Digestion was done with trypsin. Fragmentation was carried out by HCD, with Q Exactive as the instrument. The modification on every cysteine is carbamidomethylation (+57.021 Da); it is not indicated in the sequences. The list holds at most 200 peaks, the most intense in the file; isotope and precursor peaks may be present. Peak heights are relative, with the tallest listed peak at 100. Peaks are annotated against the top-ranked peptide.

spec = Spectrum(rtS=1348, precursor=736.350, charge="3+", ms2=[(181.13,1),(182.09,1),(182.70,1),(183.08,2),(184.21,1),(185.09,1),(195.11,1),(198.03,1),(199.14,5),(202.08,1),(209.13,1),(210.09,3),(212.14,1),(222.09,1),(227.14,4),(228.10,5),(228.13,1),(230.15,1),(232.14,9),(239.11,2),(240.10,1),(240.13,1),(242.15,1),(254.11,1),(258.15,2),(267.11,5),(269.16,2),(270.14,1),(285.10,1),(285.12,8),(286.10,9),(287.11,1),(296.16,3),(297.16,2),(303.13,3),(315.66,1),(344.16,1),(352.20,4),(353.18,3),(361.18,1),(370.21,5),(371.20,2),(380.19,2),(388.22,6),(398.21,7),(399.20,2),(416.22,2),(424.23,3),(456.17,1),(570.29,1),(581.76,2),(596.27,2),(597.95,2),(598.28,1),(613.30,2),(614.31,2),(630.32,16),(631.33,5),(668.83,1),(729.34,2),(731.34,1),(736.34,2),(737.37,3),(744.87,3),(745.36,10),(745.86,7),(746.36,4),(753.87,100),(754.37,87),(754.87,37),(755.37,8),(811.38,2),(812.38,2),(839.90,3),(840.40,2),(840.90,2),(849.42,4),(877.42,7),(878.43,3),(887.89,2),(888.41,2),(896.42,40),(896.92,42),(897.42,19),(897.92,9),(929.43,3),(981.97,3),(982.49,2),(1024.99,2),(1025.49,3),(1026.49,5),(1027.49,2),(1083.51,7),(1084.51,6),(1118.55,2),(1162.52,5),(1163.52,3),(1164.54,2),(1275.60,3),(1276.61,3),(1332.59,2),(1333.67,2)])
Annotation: 199.14 internal LP(+15.99)-CO; 227.14 internal LP(+15.99); 228.10 b3-H2O; 232.14 y2; 240.13 internal SGL-H2O; 258.15 internal SGL; 285.12 b4-H2O; 286.10 internal P(+15.99)GD; 287.11 internal P(+15.99)GD iso1; 303.13 b4; 315.66 y6 2+; 344.16 y3-NH3; 361.18 y3; 371.20 internal SGLP(+15.99); 388.22 a5; 398.21 b5-H2O; 416.22 b5; 424.23 internal P(+15.99)GPR; 456.17 internal P(+15.99)GDP(+15.99)G; 613.30 y6-NH3; 630.32 y6; 631.33 y6 iso1; 744.87 y15-H2O 2+; 745.36 y15-NH3 2+; 745.86 y15-NH3 2+ iso1; 746.36 y15-NH3 2+ iso2; 753.87 y15 2+; 754.37 y15 2+ iso1; 754.87 y15 2+ iso2; 755.37 y15 2+ iso3; 811.38 y16 2+; 839.90 y17 2+; 840.40 y17 2+ iso1; 840.90 y17 2+ iso2; 896.42 y18 2+; 896.92 y18 2+ iso1; 897.42 y18 2+ iso2; 897.92 y18 2+ iso3; 929.43 y9; 1024.99 y21 2+; 1025.49 y21 2+ iso1; 1026.49 y10; 1027.49 y10 iso1; 1083.51 y11; 1084.51 y11 iso1; 1164.54 b13-NH3
Peptide: GTSGLP(+15.99)GDP(+15.99)GPRGPP(+15.99)GEP(+15.99)GVEGR
Confidence: 0.75
Observed mass: 2206.028 Da